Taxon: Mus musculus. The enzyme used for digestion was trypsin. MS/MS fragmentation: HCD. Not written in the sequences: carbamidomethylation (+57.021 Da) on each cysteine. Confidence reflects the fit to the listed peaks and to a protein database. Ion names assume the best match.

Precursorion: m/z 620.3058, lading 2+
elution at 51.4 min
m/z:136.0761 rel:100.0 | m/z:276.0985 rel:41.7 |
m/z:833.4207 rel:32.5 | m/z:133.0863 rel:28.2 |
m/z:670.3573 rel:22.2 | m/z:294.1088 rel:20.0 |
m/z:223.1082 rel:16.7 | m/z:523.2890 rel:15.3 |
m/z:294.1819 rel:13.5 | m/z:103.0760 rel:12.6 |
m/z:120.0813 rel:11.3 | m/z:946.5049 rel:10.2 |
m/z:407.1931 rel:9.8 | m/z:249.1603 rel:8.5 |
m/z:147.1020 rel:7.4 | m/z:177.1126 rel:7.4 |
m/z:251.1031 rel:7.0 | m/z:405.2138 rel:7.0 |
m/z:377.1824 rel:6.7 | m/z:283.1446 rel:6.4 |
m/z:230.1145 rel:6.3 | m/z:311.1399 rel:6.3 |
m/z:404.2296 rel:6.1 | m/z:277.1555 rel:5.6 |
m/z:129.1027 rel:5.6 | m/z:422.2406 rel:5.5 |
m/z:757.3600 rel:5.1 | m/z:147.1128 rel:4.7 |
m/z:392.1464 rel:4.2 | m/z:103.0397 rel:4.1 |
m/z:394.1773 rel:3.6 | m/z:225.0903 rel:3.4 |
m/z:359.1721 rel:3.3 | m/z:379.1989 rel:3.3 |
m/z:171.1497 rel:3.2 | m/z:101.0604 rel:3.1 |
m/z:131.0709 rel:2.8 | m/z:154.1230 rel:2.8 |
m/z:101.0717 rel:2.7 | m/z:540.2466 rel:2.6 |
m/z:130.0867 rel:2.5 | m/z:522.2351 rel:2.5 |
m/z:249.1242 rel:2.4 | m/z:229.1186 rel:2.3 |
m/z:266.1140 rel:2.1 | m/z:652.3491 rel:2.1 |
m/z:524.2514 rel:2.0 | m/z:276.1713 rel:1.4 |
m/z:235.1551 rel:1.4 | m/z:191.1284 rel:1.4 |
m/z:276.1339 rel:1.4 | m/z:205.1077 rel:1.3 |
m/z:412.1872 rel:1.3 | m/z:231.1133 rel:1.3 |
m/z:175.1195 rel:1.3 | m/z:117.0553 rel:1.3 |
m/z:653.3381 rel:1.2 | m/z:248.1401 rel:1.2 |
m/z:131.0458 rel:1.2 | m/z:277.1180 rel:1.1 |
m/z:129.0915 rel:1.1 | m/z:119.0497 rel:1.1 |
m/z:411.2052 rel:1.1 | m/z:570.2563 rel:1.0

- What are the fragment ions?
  {"147.11": "y1", "294.18": "y2", "422.24": "y3", "523.29": "y4", "670.36": "y5", "833.42": "y6", "946.50": "y7", "131.05": "b1", "294.11": "b2", "407.19": "b3", "570.26": "b4", "129.10": "y1-H2O", "130.09": "y1-NH3", "276.17": "y2-H2O", "277.16": "y2-NH3", "404.23": "y3-H2O", "405.21": "y3-NH3", "652.35": "y5-H2O", "276.10": "b2-H2O", "266.11": "a2", "379.20": "a3", "230.11": "internal TQ", "231.11": "internal FT-H2O", "248.14": "internal QF-CO", "249.12": "internal FT", "276.13": "internal QF", "283.14": "internal YF-CO", "311.14": "internal YF", "359.17": "internal FTQ-H2O", "377.18": "internal FTQ", "394.18": "internal YFT-H2O", "412.19": "internal YFT", "524.25": "internal FTQF", "540.25": "internal YFTQ", "101.07": "imm Q", "120.08": "imm F", "136.08": "imm Y"}

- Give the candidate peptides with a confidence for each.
  (+43.01)-SYLYFTQFK
Estimated confidence: highly likely, 90%
Close rivals: none